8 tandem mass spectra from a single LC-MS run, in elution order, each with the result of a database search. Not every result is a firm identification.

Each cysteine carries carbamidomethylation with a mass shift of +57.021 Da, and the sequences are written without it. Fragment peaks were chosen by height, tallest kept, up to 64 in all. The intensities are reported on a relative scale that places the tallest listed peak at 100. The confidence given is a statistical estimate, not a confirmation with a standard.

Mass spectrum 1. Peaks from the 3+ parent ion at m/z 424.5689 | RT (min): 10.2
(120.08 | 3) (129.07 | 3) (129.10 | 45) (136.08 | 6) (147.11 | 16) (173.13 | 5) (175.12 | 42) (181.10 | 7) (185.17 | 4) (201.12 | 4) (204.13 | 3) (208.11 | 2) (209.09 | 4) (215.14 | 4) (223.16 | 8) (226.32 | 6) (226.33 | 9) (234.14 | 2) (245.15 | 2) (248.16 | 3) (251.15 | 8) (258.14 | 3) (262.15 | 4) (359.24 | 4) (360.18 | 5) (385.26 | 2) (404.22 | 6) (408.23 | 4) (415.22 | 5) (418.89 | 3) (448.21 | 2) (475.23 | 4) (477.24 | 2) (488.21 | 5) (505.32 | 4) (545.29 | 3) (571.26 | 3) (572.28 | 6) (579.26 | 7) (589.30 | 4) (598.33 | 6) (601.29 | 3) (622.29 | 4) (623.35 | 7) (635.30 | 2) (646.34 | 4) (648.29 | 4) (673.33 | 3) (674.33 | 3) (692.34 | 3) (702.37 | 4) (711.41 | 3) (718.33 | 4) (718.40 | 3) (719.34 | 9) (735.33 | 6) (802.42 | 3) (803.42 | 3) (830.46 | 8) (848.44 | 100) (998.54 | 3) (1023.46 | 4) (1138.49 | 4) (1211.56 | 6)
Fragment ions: 175.12 [y1], 404.22 [y4], 418.89 [prec-NH3+++]
Best candidate: RRQGQELSAAR
Confidence: 60%

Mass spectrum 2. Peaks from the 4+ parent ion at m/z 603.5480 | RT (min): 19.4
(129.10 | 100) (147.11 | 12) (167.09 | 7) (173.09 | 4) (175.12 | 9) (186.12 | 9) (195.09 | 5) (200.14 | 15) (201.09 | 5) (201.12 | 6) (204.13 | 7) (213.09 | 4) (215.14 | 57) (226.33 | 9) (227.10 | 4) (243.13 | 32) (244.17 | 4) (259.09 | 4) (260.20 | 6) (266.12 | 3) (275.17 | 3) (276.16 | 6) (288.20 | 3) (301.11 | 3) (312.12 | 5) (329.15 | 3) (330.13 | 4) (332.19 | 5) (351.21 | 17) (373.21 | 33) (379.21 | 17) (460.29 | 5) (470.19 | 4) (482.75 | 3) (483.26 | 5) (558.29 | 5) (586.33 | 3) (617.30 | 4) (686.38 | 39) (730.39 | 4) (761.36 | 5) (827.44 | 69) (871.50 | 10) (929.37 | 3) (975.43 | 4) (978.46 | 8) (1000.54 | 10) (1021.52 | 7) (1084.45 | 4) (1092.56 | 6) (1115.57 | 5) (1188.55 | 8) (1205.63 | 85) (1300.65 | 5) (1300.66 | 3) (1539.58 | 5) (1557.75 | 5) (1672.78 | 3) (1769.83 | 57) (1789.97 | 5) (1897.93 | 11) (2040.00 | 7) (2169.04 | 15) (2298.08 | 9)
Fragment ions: 147.11 [y1], 204.13 [y2], 332.19 [y3], 460.29 [y4], 686.38 [y6], 871.50 [y8], 1000.54 [y9], 1115.57 [y10], 558.29 [y10++], 1300.65 [y12], 1557.75 [y14], 1672.78 [y15], 1769.83 [y16], 1897.93 [y17], 2040.00 [y19], 2169.04 [y20], 2298.08 [y21], 243.13 [b2], 129.10 [y1-H2O], 186.12 [y2-H2O], 215.14 [a2], 301.11 [GQD internal], 312.12 [EEA-H2O internal], 330.13 [EEA internal], 470.19 [PDEQ internal], 483.26 [PEKQ internal]
Best candidate: LEEAAKPDEQGQDEGKPEKQGK
Confidence: 99%
Probable co-eluting peptide: IAGHPLAQNER, 2+, precursor 603.32. Ions: 175.12 [y1], 379.21 [b4], 617.30 [y5], 730.39 [y6], 827.44 [y7], 1021.52 [y9], 1092.56 [y10]

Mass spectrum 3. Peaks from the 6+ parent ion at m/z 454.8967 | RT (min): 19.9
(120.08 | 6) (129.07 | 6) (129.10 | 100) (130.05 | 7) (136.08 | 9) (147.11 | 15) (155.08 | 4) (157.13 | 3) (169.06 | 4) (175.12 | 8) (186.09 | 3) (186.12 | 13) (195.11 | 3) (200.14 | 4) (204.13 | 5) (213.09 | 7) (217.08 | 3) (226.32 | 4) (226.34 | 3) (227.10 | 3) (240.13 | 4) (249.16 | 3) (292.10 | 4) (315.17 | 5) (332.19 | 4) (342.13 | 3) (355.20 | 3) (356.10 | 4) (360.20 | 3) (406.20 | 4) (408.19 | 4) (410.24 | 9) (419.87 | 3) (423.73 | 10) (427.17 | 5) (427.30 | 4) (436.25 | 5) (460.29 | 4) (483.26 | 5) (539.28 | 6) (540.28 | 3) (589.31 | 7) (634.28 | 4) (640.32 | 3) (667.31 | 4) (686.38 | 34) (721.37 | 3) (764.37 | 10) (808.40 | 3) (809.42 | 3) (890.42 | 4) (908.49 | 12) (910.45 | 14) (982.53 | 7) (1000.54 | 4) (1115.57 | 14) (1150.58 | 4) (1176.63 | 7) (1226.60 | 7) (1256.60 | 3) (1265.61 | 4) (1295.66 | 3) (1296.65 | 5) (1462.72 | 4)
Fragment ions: 147.11 [y1], 204.13 [y2], 332.19 [y3], 460.29 [y4], 686.38 [y6], 436.25 [y8++], 1000.54 [y9], 1115.57 [y10], 186.09 [b2], 1296.65 [b12], 129.10 [y1-H2O], 186.12 [y2-H2O], 315.17 [y3-NH3], 982.53 [y9-H2O], 1226.60 [y11-NH3], 169.06 [b2-NH3], 410.24 [b4-NH3], 539.28 [b5-NH3], 809.42 [b8-H2O], 1150.58 [b11-NH3], 342.13 [PDE internal], 355.20 [KPE internal], 483.26 [PEKQ internal], 540.28 [PEKQG internal]
Best candidate: QGKLEEAAKPDEQGQDEGKPEKQGK
Confidence: 90%

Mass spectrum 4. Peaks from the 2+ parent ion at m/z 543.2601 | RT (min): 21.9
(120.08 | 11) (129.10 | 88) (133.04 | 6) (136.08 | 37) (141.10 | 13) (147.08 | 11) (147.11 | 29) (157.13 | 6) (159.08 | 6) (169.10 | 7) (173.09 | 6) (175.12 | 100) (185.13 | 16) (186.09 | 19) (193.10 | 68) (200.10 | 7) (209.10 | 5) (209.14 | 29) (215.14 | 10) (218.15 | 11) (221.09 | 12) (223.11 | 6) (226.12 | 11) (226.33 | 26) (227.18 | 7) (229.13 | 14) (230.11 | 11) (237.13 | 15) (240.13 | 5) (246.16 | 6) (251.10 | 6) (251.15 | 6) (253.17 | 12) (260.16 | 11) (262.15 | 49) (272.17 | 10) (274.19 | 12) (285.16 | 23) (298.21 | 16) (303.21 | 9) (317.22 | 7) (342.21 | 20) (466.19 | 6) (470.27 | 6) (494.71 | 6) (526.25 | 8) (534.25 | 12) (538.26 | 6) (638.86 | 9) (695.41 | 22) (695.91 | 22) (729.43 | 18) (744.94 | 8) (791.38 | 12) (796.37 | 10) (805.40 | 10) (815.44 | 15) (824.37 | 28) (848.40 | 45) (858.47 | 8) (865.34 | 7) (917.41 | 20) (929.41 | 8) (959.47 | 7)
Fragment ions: 175.12 [y1], 262.15 [y2], 538.26 [y4], 221.09 [b2], 824.37 [b8], 791.38 [y7-NH3], 848.40 [y8-NH3], 193.10 [a2], 796.37 [a8], 534.25 [prec-H2O++], 120.08 [imm. F], 136.08 [imm. Y]
Best candidate: GYGGGRFESR
Confidence: 90%

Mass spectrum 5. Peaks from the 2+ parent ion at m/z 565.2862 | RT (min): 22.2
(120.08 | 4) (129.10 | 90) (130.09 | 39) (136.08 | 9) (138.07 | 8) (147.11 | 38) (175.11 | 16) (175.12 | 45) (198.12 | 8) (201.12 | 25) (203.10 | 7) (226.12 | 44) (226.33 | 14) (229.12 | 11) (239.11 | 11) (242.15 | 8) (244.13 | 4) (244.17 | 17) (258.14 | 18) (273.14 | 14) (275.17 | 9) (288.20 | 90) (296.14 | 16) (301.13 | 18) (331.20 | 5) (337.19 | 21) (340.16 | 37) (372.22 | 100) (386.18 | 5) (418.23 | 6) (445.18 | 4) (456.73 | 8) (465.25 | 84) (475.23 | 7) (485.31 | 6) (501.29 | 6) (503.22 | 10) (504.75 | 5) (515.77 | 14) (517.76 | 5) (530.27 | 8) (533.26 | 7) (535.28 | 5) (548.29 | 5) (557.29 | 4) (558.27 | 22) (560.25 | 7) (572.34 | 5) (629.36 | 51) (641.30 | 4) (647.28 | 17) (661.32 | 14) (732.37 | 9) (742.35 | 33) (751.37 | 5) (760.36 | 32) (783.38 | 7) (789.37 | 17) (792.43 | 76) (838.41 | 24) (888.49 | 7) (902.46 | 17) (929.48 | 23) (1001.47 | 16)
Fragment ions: 175.12 [y1], 751.37 [y7], 838.41 [y8], 1001.47 [y9], 475.23 [b5-H2O], 136.08 [imm. Y]
Best candidate: KYSGGVAEYR
Confidence: 90%

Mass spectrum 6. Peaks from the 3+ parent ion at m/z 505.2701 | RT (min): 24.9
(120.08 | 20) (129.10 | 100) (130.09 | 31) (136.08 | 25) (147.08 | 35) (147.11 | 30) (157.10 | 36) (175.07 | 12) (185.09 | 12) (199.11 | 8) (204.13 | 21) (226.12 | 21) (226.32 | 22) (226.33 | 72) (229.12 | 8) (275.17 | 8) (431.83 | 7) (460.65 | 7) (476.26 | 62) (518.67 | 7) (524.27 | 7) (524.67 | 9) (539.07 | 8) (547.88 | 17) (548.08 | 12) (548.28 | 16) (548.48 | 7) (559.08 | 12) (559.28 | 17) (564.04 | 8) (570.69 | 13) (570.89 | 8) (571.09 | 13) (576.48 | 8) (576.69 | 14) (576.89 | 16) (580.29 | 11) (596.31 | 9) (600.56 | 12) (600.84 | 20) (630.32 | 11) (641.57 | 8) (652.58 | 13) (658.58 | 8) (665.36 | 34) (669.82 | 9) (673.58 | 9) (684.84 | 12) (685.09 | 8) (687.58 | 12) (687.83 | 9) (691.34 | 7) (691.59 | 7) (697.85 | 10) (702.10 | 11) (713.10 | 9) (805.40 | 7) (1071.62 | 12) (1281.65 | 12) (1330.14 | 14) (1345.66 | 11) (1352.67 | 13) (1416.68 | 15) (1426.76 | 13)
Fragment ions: 147.11 [y1], 204.13 [y2], 275.17 [y3], 1071.62 [y10], 600.84 [y11++], 665.36 [y12++], 1426.76 [y13], 476.26 [y13+++], 185.09 [b2], 129.10 [y1-H2O], 130.09 [y1-NH3], 157.10 [a2]
Best candidate: SPEEARKELQAAGK
Confidence: 99%

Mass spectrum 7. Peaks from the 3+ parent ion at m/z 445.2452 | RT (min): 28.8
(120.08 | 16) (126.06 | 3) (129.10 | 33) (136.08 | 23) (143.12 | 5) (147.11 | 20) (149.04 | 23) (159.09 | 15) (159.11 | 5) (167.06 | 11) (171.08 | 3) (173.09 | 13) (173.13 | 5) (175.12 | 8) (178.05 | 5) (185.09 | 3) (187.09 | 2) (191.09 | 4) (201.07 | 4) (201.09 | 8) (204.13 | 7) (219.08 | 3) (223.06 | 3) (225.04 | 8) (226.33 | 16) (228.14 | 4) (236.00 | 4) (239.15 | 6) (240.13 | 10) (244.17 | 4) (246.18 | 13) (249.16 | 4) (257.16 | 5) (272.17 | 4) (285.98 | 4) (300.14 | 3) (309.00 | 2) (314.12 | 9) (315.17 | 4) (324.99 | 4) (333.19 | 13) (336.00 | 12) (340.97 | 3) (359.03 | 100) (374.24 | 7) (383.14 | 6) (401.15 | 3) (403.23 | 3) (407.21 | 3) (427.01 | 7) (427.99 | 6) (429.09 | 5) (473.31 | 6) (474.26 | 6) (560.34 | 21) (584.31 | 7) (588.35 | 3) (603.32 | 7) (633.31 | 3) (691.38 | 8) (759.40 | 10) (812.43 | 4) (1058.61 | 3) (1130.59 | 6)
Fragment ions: 147.11 [y1], 204.13 [y2], 588.35 [y5], 407.21 [b3], 633.31 [b5], 1130.59 [b9], 129.10 [y1-H2O], 136.08 [imm. Y]
Best candidate: SYRPELIRDGK
Confidence: 90%

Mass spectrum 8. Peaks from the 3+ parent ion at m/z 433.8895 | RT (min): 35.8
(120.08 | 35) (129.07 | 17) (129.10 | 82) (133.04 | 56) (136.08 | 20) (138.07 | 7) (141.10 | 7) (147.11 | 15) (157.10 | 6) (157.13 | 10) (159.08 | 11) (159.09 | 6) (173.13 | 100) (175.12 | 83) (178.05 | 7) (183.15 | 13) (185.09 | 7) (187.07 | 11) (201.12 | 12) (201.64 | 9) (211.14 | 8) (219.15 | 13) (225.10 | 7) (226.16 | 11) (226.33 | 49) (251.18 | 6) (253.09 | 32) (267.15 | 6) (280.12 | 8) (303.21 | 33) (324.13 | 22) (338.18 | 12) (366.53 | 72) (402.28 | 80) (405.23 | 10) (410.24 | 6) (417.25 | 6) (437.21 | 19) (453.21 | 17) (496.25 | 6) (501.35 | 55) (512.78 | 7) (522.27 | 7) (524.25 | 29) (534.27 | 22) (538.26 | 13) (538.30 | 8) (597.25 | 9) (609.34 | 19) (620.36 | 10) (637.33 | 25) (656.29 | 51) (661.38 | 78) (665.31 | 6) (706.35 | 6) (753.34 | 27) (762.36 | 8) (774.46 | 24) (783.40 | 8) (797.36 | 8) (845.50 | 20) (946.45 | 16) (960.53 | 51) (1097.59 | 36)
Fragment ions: 175.12 [y1], 405.23 [y3], 534.27 [y4], 665.31 [y5], 762.36 [y6], 946.45 [y8], 129.07 [b2], 538.30 [b6]
Best candidate: GAPKPSPMEVMR
Confidence: 90%
Probable co-eluting peptide: SLHDALCVVKR, 3+, precursor 433.24. Ions: 201.12 [b2], 303.21 [y2], 338.18 [b3], 402.28 [y3], 453.21 [b4], 501.35 [y4], 524.25 [b5], 637.33 [b6], 661.38 [y5], 774.46 [y6], 797.36 [b7], 845.50 [y7], 960.53 [y8], 1097.59 [y9]

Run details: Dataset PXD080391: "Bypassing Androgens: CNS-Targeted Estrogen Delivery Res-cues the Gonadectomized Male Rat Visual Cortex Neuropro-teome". This one is from Rattus norvegicus. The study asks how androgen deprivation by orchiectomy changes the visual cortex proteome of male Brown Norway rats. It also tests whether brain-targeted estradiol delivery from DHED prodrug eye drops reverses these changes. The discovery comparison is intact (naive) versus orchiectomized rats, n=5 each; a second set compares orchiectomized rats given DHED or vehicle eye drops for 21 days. The sample: strain: Brown Norway; material: visual cortex; treatment: orchiectomy. Proteins were digested with trypsin. The instrument was Orbitrap Exploris 480.